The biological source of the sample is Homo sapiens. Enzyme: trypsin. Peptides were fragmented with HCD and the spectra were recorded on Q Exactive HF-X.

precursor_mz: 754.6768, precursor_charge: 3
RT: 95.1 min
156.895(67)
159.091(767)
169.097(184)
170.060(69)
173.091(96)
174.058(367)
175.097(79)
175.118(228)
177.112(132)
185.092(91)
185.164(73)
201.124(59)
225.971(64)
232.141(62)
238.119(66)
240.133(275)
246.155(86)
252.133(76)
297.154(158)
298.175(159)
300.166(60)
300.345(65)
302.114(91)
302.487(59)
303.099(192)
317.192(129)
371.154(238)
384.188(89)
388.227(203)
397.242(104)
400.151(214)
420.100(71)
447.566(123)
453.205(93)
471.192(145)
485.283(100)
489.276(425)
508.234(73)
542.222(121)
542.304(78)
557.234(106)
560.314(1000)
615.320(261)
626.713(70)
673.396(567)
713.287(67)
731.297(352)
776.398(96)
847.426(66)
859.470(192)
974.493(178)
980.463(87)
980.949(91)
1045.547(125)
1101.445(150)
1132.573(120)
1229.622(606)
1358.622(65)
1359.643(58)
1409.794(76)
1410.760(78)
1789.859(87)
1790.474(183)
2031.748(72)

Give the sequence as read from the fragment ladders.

For precursor m/z 754.6768 and charge 3+: neutral mass 2261.009 Da.

y series from the C-terminal end, starting value H2O + H+ (19.018):
y1 175.118: +156.100 = R
y2 246.155: +71.037 = A
y3 317.192: +71.037 = A
y4 388.227: +71.035 = A
y5 489.276: +101.049 = T
y6 560.314: +71.038 = A
y7 673.396: +113.082 = L/I
y8 859.470: +186.074 = W
y9 974.493: +115.023 = D
y10 1045.547: +71.054 = A
y11 1132.573: +87.026 = S
y12 1229.622: +97.049 = P
Between the last y ion and the whole peptide (MH+): 1032.39 = an open gap

b ions: N-terminus first, starting mass one proton (1.007):
b1 174.058: +173.051 = M with the terminal +42.01
b2 303.099: +129.041 = E
b3 400.151: +97.052 = P
b4 471.192: +71.041 = A
b5 542.222: +71.030 = A

Given the precursor mass, the b ion at 542.222 and the y ion at 1229.622 break bonds that are 491.18 apart: an open gap

That gives (ac)-MEPAA<gap 491.18>PSADWLATAAAR; these steps do not settle the rest. I and L are not distinguished.

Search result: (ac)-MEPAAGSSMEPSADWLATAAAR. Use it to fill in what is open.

491.18: GSSME, 491.169 by calculation
Its calculated mass is 2261.009 Da, and the precursor gives 2261.009.

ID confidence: very strong
Labelled peaks: 159.091 -> imm(W) | 169.097 -> int PA | 173.091 -> int AT | 174.058 -> b1 | 175.118 -> y1 | 185.092 -> int PS | 240.133 -> int PAA | 246.155 -> y2 | 297.154 -> int PAAG | 300.166 -> y3-NH3 | 302.114 -> int DW | 303.099 -> b2 | 317.192 -> y3 | 371.154 -> int PSAD | 384.188 -> int PAAGS | 388.227 -> y4 | 400.151 -> b3 | 471.192 -> b4 | 489.276 -> y5 | 542.222 -> b5 | 542.304 -> y6-H2O | 557.234 -> int PSADW | 560.314 -> y6 | 615.320 -> y12^2 | 673.396 -> y7 | 859.470 -> y8 | 974.493 -> y9 | 980.463 -> y20^2 | 1045.547 -> y10 | 1132.573 -> y11 | 1229.622 -> y12